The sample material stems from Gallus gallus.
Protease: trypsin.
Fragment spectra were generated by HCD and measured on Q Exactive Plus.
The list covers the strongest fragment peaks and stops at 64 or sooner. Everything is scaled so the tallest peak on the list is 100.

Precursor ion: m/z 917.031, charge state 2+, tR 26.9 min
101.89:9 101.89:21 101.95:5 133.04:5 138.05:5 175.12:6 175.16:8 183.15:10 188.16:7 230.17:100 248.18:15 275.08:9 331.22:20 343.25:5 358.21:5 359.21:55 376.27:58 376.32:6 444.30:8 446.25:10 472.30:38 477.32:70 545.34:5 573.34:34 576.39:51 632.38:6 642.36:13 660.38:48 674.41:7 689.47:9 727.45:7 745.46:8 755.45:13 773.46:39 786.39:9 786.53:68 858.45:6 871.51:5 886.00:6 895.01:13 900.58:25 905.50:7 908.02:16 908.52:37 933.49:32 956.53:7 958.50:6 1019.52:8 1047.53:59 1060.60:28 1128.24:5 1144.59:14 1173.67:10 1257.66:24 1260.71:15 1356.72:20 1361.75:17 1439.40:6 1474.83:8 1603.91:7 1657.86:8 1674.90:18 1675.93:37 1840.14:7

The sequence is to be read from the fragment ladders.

In neutral form, the 2+ precursor at m/z 917.031 has a mass of 1832.047 Da.

Reading from the C-terminal end, the y series starts at water plus a proton (19.018):
y1 376.27: +357.25 = K(+229.16)
y2 477.32: +101.05 = T
y3 576.39: +99.07 = V
y4 689.47: +113.08 = L/I
y5 786.53: +97.06 = P
y6 900.58: +114.05 = N
y7 1060.60: +160.02 = C(+57.02)
y8 1173.67: +113.07 = L/I
y9 1260.71: +87.04 = S
y10 1361.75: +101.04 = T
y11 1474.83: +113.08 = L/I
Step from the final y ion to the whole peptide (MH+): 358.22 = E with the terminal +229.16

b ladder from the N-terminus, baseline proton = 1.007:
b1 359.21: +358.20 = E with the terminal +229.16
b2 472.30: +113.09 = L/I
b3 573.34: +101.04 = T
b4 660.38: +87.04 = S
b5 773.46: +113.08 = L/I
b6 933.49: +160.03 = C(+57.02)
b7 1047.53: +114.04 = N
b8 1144.59: +97.06 = P
b9 1257.66: +113.07 = L/I
b10 1356.72: +99.06 = V
End of the b ladder to MH+ - H2O: 458.32 = a gap consistent with K(+229.16) + T

The peptide that matches is [TMT6plex]-ELTSIC[Carbamidomethyl]NPIVTK[TMT6plex], with a calculated mass of 1832.048 Da. These steps cannot tell L from I.

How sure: 0.99
Ion assignments: y1+ +K[TMT6plex] (376.27); y2+ +T (477.32); y3+ +V (576.39); y4+ +I (689.47); y5+ +P (786.53); y6+ +N (900.58); y7+ +C[Carbamidomethyl] (1060.60); y8+ +I (1173.67); y9+ +S (1260.71); y10+ +T (1361.75); y11+ +L (1474.83); b1+ +[TMT6plex]-E (359.21); b2+ +L (472.30); b3+ +T (573.34); b4+ +S (660.38); b5+ +I (773.46); b6+ +C[Carbamidomethyl] (933.49); b7+ +N (1047.53); b8+ +P (1144.59); b9+ +I (1257.66); b10+ +V (1356.72); b4-H2O+ (642.36); b5-H2O+ (755.45); a1+ (331.22); a2+ (444.30); a3+ (545.34); a4+ (632.38); a5+ (745.46); a6+ (905.50); precursor-H2O++ (908.02); precursor-NH3++ (908.52); int(C[Carbamidomethyl]N) (275.08); immonium C(cam) (133.04); tag ion (230.17)